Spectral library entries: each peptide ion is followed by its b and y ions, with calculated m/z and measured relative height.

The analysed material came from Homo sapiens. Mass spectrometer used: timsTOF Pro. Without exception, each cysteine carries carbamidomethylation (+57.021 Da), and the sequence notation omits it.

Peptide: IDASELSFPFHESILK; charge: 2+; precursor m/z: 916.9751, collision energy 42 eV
300.155   87 = b3
460.313   91 = y4
516.230   85 = b5
589.356   62 = y5
716.346   67 = b7
863.415   71 = b8
873.483   48 = y7
970.536   58 = y8
1117.604   67 = y9
1204.636   60 = y10
1317.720   73 = y11
1373.637   58 = b12
1460.669   100 = b13

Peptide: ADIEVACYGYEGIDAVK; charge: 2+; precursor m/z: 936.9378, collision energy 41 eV
300.155   27 = b3
429.198   19 = b4
432.245   30 = y4
528.266   100 = b5
545.329   28 = y5
599.304   30 = b6
602.351   26 = y6
731.393   32 = y7
759.334   32 = b7
894.457   29 = y8
922.398   32 = b8
951.478   69 = y9
979.419   22 = b9
1114.542   63 = y10
1274.572   31 = y11
1345.609   28 = y12
1441.630   25 = b13
1444.678   27 = y13
1573.720   11 = y14

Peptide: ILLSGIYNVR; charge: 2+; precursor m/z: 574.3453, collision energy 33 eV
227.175   30 = b2
427.292   45 = b4
551.294   26 = y4
664.378   30 = y5
721.399   25 = y6
808.431   69 = y7
921.515   100 = y8
1034.599   58 = y9

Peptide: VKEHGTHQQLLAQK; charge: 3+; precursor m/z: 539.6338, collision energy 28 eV
228.171   24 = b2
275.171   24 = y2
346.208   37 = y3
357.213   24 = b3
459.233   40 = b8²⁺
523.262   38 = b9²⁺
562.315   30 = y10²⁺
572.377   34 = y5
579.804   40 = b10²⁺
630.844   25 = y11²⁺
636.346   20 = b11²⁺
671.865   32 = b12²⁺
695.365   100 = y12²⁺
700.435   20 = y6
735.894   31 = b13²⁺
789.400   33 = b7
828.494   30 = y7
917.459   22 = b8

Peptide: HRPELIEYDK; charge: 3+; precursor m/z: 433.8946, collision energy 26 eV
260.635   8 = b4²⁺
262.140   18 = y2
294.167   5 = b2
317.177   10 = b5²⁺
373.719   21 = b6²⁺
391.220   6 = b3
425.203   11 = y3
438.240   29 = b7²⁺
503.758   6 = y8²⁺
519.772   4 = b8²⁺
520.263   55 = b4
554.246   34 = y4
577.285   8 = b9²⁺
581.809   4 = y9²⁺
633.347   100 = b5
667.330   11 = y5
746.431   18 = b6
780.414   2 = y6
875.473   29 = b7
909.456   7 = y7
1006.509   5 = y8
1038.537   5 = b8

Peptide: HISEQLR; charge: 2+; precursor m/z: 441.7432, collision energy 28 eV
416.262   69 = y3
467.225   41 = b4
595.283   44 = b5
632.336   100 = y5
745.420   38 = y6

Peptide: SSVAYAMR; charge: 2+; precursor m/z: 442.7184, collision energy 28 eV
345.177   46 = b4
377.197   30 = y3
540.260   54 = y4
611.297   100 = y5
710.365   54 = y6
797.397   33 = y7